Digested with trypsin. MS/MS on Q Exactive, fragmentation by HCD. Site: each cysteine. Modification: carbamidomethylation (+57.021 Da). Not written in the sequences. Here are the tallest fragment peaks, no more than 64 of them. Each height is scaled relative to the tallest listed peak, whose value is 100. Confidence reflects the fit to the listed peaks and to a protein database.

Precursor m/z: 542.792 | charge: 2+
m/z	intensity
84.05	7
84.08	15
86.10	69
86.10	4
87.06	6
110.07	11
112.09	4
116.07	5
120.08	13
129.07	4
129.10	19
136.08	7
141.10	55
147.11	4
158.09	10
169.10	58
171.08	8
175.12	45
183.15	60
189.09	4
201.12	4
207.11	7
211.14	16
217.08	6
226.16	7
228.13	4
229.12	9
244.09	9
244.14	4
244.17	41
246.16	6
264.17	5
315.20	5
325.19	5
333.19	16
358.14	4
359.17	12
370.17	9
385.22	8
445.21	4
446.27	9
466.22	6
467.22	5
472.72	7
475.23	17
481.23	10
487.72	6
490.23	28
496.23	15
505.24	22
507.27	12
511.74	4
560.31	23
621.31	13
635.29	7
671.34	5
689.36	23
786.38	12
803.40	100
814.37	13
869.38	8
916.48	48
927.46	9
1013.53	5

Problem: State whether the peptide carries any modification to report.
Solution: Negative.

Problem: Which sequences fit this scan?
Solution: APINENISAR 0.99

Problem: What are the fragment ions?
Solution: 84.05 [E-18 immonium] | 86.10 [L/I immonium] | 87.06 [N immonium] | 112.09 [R-17 immonium] | 141.10 [a2] | 158.09 [y1-17] | 169.10 [b2] | 175.12 [y1] | 183.15 [int. PI-28] | 201.12 [int. IS] | 211.14 [int. PI] | 228.13 [int. IN] | 244.09 [int. NE] | 246.16 [y2] | 264.17 [b3-18] | 325.19 [int. PIN] | 333.19 [y3] | 358.14 [int. NEN] | 446.27 [y4] | 507.27 [y9^2+] | 560.31 [y5] | 671.34 [y6-18] | 689.36 [y6] | 786.38 [y7-17] | 803.40 [y7] | 916.48 [y8] | 1013.53 [y9]